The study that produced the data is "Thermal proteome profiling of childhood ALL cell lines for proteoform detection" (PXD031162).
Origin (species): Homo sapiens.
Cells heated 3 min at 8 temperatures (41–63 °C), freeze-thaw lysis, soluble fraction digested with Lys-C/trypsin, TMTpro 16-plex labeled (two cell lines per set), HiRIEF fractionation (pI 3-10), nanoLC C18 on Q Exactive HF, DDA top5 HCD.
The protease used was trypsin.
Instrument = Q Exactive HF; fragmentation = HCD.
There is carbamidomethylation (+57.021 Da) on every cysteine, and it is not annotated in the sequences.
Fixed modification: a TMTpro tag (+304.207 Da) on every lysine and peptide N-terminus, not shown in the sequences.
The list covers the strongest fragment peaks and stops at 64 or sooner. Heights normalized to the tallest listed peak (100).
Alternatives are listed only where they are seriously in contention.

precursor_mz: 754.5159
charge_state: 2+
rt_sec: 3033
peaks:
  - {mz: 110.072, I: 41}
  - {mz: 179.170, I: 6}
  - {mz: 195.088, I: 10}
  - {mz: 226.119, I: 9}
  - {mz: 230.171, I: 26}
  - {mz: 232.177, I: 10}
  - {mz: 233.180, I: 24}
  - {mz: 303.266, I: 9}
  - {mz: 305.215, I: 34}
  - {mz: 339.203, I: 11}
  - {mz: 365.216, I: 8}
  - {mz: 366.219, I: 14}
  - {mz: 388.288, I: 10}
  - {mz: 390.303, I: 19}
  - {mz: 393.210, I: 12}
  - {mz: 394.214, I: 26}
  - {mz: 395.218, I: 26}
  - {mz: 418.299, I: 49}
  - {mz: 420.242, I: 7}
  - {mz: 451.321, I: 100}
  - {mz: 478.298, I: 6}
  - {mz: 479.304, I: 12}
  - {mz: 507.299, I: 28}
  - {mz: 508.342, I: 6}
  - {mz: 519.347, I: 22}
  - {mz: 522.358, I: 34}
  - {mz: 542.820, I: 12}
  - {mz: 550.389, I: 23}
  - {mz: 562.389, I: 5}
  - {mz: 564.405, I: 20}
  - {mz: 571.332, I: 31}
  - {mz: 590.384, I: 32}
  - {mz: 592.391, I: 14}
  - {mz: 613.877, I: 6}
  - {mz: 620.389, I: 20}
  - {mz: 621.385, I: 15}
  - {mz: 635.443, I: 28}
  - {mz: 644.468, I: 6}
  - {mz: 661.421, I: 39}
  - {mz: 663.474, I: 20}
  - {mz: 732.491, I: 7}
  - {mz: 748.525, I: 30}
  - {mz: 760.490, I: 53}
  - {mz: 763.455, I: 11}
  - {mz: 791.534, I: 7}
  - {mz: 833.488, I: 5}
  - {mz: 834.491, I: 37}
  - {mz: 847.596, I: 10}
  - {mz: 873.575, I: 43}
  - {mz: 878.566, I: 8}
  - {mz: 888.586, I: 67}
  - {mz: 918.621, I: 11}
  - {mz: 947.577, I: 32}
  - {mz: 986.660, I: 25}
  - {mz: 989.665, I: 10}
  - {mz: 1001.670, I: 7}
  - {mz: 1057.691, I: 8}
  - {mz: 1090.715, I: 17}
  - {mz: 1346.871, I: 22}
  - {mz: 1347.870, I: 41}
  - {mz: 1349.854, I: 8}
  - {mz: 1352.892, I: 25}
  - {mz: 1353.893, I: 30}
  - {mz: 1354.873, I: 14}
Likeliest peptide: LTAAVLLAK 0.90
Formula: C58[13C]14H128N12[15N]4O17
Monoisotopic mass: 1506.9994 Da
Mass error: +11.8 ppm
Explained intensity: 42%
Residues the ladder does not order: none
Fragment annotation:
mz,ion
451.321,y1 +K
522.358,y2 +A
635.443,y3 +L
748.525,y4 +L
847.596,y5 +V
989.665,y7 +AA
1090.715,y8 +T
418.299,b1 +L
519.347,b2 +T
590.384,b3 +A
661.421,b4 +A
760.490,b5 +V
873.575,b6 +L
986.660,b7 +L
1057.691,b8 +A
390.303,a1
562.389,a3
732.491,a5
305.215,cleaved tag